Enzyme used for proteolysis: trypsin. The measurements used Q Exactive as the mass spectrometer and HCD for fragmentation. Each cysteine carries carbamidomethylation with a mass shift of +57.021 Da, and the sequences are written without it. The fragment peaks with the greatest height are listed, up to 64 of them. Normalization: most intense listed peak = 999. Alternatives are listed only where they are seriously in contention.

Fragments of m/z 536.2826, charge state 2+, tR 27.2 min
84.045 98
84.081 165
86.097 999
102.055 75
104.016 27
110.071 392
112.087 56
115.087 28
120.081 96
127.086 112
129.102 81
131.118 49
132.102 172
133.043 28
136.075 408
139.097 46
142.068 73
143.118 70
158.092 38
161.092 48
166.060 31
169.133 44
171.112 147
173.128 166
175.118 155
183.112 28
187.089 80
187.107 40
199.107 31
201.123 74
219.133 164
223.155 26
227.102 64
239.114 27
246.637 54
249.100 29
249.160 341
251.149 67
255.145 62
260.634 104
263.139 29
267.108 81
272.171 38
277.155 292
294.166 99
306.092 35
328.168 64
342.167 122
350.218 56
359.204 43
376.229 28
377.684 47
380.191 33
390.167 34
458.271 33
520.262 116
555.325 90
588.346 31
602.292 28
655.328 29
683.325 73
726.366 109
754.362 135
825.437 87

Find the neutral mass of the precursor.
That works out to 1070.551 Da: (m/z − 1.00728) × 2.

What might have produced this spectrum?
RHPEYAVSL
How sure: very strong
Competing matches: none in contention

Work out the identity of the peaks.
[(84.05, "E-H2O immonium"), (86.10, "L/I immonium"), (102.06, "E immonium"), (110.07, "H immonium"), (112.09, "R-NH3 immonium"), (132.10, "y1+"), (136.08, "Y immonium"), (143.12, "AV-CO internal"), (171.11, "AV internal"), (187.11, "VS internal"), (199.11, "PE-CO internal"), (201.12, "y2-H2O+"), (219.13, "y2+"), (227.10, "PE internal"), (260.63, "b4++"), (294.17, "b2+"), (342.17, "b5++"), (377.68, "b6++"), (390.17, "PEY internal"), (520.26, "b4+"), (655.33, "a5+"), (683.33, "b5+"), (726.37, "a6+"), (754.36, "b6+")]

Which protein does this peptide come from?
Albumin (ALB, A0A6I9IHM8), residues 360 to 368.

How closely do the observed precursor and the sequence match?
Calculated m/z 536.2827 implies an error of -0.2 ppm.